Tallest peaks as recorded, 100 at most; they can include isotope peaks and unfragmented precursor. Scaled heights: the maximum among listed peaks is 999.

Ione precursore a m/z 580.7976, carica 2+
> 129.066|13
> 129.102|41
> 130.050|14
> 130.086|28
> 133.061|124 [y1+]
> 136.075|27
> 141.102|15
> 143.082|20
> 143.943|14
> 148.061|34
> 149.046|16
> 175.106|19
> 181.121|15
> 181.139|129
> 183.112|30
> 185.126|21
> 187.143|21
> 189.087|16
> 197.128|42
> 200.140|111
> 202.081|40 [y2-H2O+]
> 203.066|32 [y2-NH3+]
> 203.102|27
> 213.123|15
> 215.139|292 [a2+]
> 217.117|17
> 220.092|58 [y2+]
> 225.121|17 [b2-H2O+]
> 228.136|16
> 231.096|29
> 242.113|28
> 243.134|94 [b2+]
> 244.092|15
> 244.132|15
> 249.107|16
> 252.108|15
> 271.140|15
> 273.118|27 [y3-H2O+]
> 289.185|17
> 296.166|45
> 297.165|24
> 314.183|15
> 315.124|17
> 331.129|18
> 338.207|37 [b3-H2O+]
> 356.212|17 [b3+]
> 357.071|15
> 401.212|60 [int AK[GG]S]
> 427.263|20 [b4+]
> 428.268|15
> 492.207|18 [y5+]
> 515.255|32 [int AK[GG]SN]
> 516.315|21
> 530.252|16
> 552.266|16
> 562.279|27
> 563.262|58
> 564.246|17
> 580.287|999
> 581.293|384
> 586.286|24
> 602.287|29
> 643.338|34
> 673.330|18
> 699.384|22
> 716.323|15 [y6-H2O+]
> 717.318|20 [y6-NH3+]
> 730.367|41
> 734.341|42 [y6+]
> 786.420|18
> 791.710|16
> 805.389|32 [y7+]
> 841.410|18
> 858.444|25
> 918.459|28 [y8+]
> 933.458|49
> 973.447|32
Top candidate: EILAK[GG]SNASN
Estimated confidence: 99%
Could also be: none in contention
Theoretical neutral mass: 1159.5833 Da | Share of listed intensity explained: 26% | Backbone bonds with an ion: 6 of 9 | Source protein: Centrosomal protein of 120 kDa (CEP120, Q8N960) | Location: 977-986 | Measured neutral mass: 1159.581 Da

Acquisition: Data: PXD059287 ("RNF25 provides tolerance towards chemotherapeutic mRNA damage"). Organism of origin: Homo sapiens. SILAC HAP1 lysates (RIPA, 500 mM NaCl, sonication) pooled 1:1:1, acetone precipitated, trypsin digested; diGly antibody or TiO2 enrichment, SCX fractionation, StageTips; nanoLC C18 55 cm, DDA top15 HCD on Orbitrap. Experimental condition: strain: HAP1; material: cells; dose: 5 µM; time: 4 hours; extract: diGly (ubiquitin remnant) peptide enrichment. Proteins were subjected to digestion with trypsin. Instrument: Q Exactive Plus; fragmentation: HCD.